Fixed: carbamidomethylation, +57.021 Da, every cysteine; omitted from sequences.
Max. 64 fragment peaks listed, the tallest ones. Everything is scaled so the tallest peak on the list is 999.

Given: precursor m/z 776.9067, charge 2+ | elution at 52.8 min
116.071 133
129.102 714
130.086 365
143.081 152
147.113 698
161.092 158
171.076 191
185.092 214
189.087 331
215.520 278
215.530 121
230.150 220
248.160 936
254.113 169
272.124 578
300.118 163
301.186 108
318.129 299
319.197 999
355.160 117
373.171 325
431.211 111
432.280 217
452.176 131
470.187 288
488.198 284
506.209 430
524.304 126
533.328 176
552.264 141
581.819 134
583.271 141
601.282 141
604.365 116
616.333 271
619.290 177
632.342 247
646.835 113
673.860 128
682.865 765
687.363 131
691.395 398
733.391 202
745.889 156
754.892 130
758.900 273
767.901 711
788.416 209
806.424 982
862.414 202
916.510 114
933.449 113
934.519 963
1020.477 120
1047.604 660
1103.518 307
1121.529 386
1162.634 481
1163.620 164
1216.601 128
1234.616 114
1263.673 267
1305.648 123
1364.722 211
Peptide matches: {"STTTDLKDSATIATK": "secure, 99%"}
Modified residues: none | Molecular formula: C64H113N17O27 | Mass error: -0.2 ppm | Bond coverage: 14 of 14 | Order taken from the database: none
What each peak is: 129.102 y1-H2O | 130.086 y1-NH3 | 147.113 y1 | 161.092 a2 | 171.076 b2-H2O | 189.087 b2 | 230.150 y2-H2O | 248.160 y2 | 272.124 b3-H2O | 300.118 int. TTD-H2O | 301.186 y3-H2O | 318.129 int. TTD | 319.197 y3 | 373.171 b4-H2O | 431.211 int. TTDL | 432.280 y4 | 488.198 b5-H2O | 506.209 b5 | 524.304 y10 2+ | 533.328 y5 | 552.264 b11-H2O 2+ | 581.819 y11 2+ | 601.282 b6-H2O | 604.365 y6 | 619.290 b6 | 632.342 y12 2+ | 673.860 y13-H2O 2+ | 682.865 y13 2+ | 691.395 y7 | 733.391 y14 2+ | 767.901 precursor-H2O 2+ | 788.416 y8-H2O | 806.424 y8 | 862.414 b8 | 916.510 y9-H2O | 934.519 y9 | 1020.477 b10 | 1047.604 y10 | 1103.518 b11-H2O | 1121.529 b11 | 1162.634 y11 | 1216.601 b12-H2O | 1234.616 b12 | 1263.673 y12 | 1305.648 b13 | 1364.722 y13

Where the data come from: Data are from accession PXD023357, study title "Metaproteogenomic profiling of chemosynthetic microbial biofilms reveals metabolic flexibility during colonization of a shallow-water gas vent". The sample: organism: microbial mat metagenome (Epsilon- and Gammaproteobacteria); material: filamentous microbial biofilm; setting: shallow-water marine gas vent, about 3 m depth; extract: total protein, Laemmli buffer and urea, in-gel trypsin digest; method: label-free nanoLC-MS/MS, C18, Q Exactive HF, data-dependent acquisition. The enzyme used for digestion was trypsin.